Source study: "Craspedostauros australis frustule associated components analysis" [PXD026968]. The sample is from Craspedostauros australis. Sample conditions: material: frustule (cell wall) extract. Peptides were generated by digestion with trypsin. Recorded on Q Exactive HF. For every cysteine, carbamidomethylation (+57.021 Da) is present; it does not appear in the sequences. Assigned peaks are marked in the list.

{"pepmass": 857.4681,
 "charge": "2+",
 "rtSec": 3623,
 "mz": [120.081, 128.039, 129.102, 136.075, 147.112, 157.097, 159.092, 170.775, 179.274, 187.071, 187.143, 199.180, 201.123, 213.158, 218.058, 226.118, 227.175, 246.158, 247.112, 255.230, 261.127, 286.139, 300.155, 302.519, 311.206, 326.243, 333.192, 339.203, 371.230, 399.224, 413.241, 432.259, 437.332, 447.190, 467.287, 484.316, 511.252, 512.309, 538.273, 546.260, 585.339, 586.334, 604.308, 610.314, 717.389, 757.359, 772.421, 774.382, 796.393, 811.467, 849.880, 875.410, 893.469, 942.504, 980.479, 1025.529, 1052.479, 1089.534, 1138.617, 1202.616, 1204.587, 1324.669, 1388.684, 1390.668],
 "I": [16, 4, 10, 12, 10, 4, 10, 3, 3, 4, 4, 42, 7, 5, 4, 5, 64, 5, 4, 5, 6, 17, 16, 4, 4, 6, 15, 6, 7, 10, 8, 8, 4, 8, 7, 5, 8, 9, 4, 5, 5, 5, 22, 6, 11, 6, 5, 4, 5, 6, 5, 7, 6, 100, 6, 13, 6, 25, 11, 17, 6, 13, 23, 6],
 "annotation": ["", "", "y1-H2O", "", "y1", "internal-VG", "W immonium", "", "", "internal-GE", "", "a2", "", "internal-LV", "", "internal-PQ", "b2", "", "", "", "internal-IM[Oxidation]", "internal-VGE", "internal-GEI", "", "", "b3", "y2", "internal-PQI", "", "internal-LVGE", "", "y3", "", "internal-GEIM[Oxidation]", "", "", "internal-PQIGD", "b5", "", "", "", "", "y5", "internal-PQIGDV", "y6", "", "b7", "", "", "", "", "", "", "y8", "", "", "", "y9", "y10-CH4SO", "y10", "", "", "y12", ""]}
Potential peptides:
  LLVGEIM[Oxidation]PQIGDVWK	99%
Error: +2.6 ppm
Backbone bonds with an ion: 10 of 14
Species: Craspedostauros australis